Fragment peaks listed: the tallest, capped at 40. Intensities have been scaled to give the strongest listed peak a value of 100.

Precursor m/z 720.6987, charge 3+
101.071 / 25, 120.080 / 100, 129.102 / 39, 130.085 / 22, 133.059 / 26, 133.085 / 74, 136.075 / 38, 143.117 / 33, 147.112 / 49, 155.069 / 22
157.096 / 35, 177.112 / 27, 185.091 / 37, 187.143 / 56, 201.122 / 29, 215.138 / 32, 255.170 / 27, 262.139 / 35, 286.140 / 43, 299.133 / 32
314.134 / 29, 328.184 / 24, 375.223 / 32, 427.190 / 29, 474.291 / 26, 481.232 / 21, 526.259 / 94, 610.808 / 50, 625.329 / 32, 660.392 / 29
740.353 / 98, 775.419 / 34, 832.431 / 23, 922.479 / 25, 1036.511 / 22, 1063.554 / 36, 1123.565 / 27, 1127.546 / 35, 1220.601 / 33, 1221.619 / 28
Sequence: [Carbamidomethyl]-APSNVVDLSPSNFDSVVLDK (75%)
Measured neutral mass: 2159.074 Da
What each peak is: a1 101.071 | immonium F 120.080 | y1-H2O 129.102 | y1-NH3 130.085 | y1 147.112 | internal PS-CO 157.096 | internal PS 185.091 | internal LS 201.122 | y2 262.139 | internal PSN 299.133 | internal VDL 328.184 | y3 375.223 | b4 427.190 | y4 474.291 | b5 526.259 | y11++ 610.808 | b6 625.329 | y6 660.392 | b7 740.353 | y7 775.419 | y8 922.479 | y9 1036.511 | y10 1123.565 | y11 1220.601

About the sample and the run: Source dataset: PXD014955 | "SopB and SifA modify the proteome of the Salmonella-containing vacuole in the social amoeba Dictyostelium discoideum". The study covers Dictyostelium discoideum and Salmonella enterica subsp. enterica serovar Typhimurium str. 14028S. Protein digestion was performed with trypsin. Note that the data were acquired on Q Exactive with HCD fragmentation.